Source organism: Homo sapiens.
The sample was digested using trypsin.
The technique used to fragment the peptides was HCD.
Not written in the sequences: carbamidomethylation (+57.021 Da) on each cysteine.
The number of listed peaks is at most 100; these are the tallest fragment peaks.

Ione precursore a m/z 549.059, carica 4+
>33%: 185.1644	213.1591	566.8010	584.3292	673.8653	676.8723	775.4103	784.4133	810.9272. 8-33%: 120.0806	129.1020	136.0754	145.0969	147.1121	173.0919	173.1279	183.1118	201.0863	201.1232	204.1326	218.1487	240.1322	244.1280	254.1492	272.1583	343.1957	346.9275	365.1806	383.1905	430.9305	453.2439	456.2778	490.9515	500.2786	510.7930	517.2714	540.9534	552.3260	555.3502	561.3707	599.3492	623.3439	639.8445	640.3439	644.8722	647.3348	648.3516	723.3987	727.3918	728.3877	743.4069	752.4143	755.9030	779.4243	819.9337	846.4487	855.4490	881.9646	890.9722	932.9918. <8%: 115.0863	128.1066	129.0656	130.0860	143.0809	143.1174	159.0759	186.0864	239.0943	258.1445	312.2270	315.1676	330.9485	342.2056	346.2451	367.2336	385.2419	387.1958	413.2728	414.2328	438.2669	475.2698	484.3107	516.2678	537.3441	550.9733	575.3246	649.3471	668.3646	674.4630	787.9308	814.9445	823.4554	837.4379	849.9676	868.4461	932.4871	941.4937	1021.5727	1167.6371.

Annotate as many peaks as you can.
m/z 185.1644: a2
m/z 213.1591: b2
m/z 584.3292: y10++
m/z 784.4133: y15++
m/z 775.4103: y15-H2O++
m/z 676.8723: y12++
m/z 810.9272: y16-H2O++
m/z 819.9337: y16++
m/z 173.0919: int. TA
m/z 846.4487: y17-H2O++
m/z 254.1492: int. VTA-H2O
m/z 129.1020: y1-H2O
m/z 755.9030: y14++
m/z 244.1280: int. TAA
m/z 201.1232: y2-NH3
m/z 555.3502: b6
m/z 881.9646: y18-H2O++
m/z 145.0969: int. TA-CO
m/z 648.3516: y11++
m/z 752.4143: y15-CH4SO++
m/z 890.9722: y18++
m/z 561.3707: y5
m/z 727.3918: y13++
m/z 218.1487: y2
m/z 510.7930: y9++
m/z 640.3439: y11-NH3++ isotope
m/z 639.8445: y11-NH3++
m/z 147.1121: y1
m/z 552.3260: y10-CH4SO++
m/z 855.4490: y17++
m/z 644.8722: y12-CH4SO++
m/z 343.1957: int. VTAA
m/z 272.1583: int. VTA
m/z 932.9918: y19-H2O++ isotope
m/z 120.0806: immonium F
m/z 315.1676: int. TAAA
m/z 346.2451: y3
m/z 186.0864: int. GQ
m/z 484.3107: b5
m/z 143.0809: int. AA
m/z 932.4871: y19-H2O++
m/z 115.0863: int. AA-CO
m/z 941.4937: y19++
m/z 385.2419: int. LVTA
m/z 537.3441: b6-H2O
m/z 823.4554: b10-H2O
m/z 312.2270: b3
m/z 787.9308: y16-CH4SO++
m/z 1167.6371: y10
m/z 129.0656: int. AG
m/z 159.0759: int. GT
m/z 130.0860: y1-NH3
m/z 575.3246: y10-H2O++
m/z 413.2728: b4

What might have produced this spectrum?
* VLVTAAAGGTGQFAM(ox)QLSKKAK - 90%

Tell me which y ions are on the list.
y1, y2, y3, y5, y9, y10, y11, y12, y13, y14, y15, y16, y17, y18 and y19.

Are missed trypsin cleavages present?
2: after K19 and K20.

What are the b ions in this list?
b2, b3, b4, b5 and b6.

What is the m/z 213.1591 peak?
That peak, m/z 213.1591, is b2: the first 2 residues (VL), charge 1+.